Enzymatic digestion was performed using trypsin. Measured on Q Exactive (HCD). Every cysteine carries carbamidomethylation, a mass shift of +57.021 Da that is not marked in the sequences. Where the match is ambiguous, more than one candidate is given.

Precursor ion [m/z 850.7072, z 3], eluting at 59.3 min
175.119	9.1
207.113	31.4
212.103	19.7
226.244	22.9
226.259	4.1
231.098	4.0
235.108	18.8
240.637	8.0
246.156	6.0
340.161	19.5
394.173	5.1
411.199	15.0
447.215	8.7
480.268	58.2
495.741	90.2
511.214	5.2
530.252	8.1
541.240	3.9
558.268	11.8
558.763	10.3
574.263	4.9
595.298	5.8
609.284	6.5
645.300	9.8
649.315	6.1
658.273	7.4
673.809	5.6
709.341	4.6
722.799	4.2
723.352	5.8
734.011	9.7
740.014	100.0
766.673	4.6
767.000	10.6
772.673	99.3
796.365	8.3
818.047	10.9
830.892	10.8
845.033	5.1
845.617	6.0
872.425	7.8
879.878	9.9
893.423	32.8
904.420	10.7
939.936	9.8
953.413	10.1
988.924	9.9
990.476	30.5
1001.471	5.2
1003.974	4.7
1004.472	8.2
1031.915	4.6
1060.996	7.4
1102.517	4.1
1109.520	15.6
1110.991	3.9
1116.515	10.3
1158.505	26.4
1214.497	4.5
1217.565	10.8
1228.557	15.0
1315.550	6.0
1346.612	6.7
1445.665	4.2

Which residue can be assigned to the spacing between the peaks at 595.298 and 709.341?
With a residue mass of 114.043, asparagine (N) matches the gap of 114.043.

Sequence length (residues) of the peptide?
Residues: 23.

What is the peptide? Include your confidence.
YAPNQAFSQVETGS(+79.97)PPSNDPHAR (very high)

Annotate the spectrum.
* 175.119 = y1
* 207.113 = a2
* 212.103 = internal PN
* 231.098 = internal ET
* 235.108 = b2
* 240.637 = y4 2+
* 246.156 = y2
* 340.161 = internal PNQ
* 411.199 = internal APNQ
* 447.215 = y8 2+
* 480.268 = y4
* 495.741 = y9 2+
* 511.214 = internal PPSND
* 530.252 = y10-H3PO4 2+
* 558.268 = internal PNQAF
* 558.763 = y11-H3PO4 2+
* 574.263 = b5
* 595.298 = y5
* 609.284 = y12-H3PO4 2+
* 645.300 = b6
* 658.273 = y12 2+
* 673.809 = y13-H3PO4 2+
* 709.341 = y6
* 722.799 = y13 2+
* 772.673 = y21 3+
* 796.365 = y7
* 818.047 = parent-H3PO4 3+
* 830.892 = y16-H3PO4 2+
* 845.033 = parent-NH3 3+
* 879.878 = y16 2+
* 893.423 = y8
* 904.420 = y17-H3PO4 2+
* 939.936 = y18-H3PO4 2+
* 953.413 = y17 2+
* 988.924 = y18 2+
* 990.476 = y9
* 1003.974 = y19-H3PO4 2+
* 1004.472 = y19-H3PO4 2+ isotope
* 1060.996 = y20-H3PO4 2+
* 1109.520 = y21-H3PO4 2+
* 1116.515 = y11-H3PO4
* 1158.505 = y21 2+
* 1214.497 = y11
* 1217.565 = b11-H2O
* 1315.550 = y12
* 1346.612 = y13-H3PO4
* 1445.665 = y14-H3PO4